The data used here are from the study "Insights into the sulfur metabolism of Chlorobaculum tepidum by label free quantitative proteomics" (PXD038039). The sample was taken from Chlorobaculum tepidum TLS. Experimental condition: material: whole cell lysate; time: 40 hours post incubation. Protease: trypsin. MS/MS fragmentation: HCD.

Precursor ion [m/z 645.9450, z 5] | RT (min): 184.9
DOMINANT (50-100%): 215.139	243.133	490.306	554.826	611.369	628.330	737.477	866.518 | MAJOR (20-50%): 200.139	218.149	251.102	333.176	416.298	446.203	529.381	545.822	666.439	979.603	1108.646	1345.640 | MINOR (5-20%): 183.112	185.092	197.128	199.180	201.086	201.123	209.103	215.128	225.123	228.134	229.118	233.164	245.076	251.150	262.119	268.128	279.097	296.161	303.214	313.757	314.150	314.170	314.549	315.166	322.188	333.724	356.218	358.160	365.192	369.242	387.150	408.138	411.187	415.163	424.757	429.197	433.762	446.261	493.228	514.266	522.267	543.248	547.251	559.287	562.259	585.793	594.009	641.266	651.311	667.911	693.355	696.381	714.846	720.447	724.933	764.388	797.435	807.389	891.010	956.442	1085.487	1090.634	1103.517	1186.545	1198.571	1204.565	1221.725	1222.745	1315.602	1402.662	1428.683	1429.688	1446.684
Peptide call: LEDYEALNHIFTPSFNLLELEAHILKR, probability 99%
Formula: C149H229N37O43; Theoretical neutral mass: 3224.6870 Da; Error: +0.5 ppm; Explained intensity: 71%; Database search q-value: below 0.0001; Source protein: Oxidoreductase, FAD-binding (CT1139, Q8KDB5)
Fragment annotation: a2 (215.139); y10(2+) (611.369); b2 (243.133); y9(2+) (554.826); y8(2+) (490.306); y6 (737.477); y7 (866.518); y5 (666.439); y8 (979.603); y9 (1108.646); y9-18(2+) (545.822); y4 (529.381); b11 (1345.640); y3 (416.298); internal-DY-28 (251.102); internal-PSFN (446.203); y3-17(2+) (200.139); b9 (1085.487); b10 (1198.571); b3 (358.160); b12 (1446.684); y10 (1221.725); y6(2+) (369.242); internal-PS (185.092); internal-EA (201.086); y12(2+) (724.933); y11(2+) (667.911); y2 (303.214); b12-18 isotope (1429.688); internal-EAL (314.170); internal-ED (245.076); internal-FN (262.119); b9(2+) (543.248); internal-EDY (408.138); internal-DY (279.097); internal-PSFNL (559.287); y7(2+) (433.762); internal-LLE (356.218); b12-18 (1428.683); internal-EAL-18 (296.161); b12-18(2+) (714.846); y9-18 (1090.634); y15(3+) (594.009); b2-18 (225.123); internal-HI (251.150); internal-LNH (365.192); internal-LN (228.134); y7-18(2+) (424.757); y5(2+) (333.724); y6-17 (720.447); internal-AHI (322.188); internal-AH (209.103)